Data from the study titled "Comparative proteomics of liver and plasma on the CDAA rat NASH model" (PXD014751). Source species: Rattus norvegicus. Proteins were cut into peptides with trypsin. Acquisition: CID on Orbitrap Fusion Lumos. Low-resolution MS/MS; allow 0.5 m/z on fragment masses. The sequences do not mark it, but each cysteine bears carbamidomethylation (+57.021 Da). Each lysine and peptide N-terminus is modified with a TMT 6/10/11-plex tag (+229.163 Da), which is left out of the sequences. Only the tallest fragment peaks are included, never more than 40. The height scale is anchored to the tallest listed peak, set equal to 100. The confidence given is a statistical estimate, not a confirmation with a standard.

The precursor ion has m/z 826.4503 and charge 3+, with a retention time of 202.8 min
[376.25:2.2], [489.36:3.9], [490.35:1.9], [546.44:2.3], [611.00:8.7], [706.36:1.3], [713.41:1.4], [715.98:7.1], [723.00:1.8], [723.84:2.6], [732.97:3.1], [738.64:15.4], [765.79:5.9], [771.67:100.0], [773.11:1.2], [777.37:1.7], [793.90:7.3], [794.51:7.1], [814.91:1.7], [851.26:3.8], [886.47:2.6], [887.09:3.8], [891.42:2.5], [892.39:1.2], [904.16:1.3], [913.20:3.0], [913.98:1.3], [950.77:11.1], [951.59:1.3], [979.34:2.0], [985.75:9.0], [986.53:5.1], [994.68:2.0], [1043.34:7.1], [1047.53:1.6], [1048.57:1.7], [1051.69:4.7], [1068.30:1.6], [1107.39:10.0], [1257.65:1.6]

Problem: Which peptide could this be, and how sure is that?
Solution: IDFEKEPLGVNAQGQQVF
Confidence: firm, 99%
Also possible: none close

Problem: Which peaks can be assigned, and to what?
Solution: [(376.25, "y3-NH3"), (546.44, "b5++"), (611.00, "b6++"), (715.98, "b8++"), (771.67, "b17+++"), (793.90, "b10++"), (851.26, "b11++"), (886.47, "b12++"), (891.42, "y8"), (892.39, "y8 M+1"), (950.77, "b13++"), (979.34, "b14++"), (1043.34, "b15++"), (1047.53, "y10"), (1107.39, "b16++"), (1257.65, "y12")]

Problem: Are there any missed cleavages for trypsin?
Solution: The missed-cleavage count is 1, with no cut after K5.

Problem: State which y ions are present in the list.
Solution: y8, y10 and y12.

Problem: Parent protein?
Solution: Cytoplasmic aconitate hydratase (Aco1, Q63270), residues 568 to 585.

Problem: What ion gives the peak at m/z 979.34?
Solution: Peak at m/z 979.34, assigned b14++: the first 14 residues (IDFEKEPLGVNAQG), charge 2+.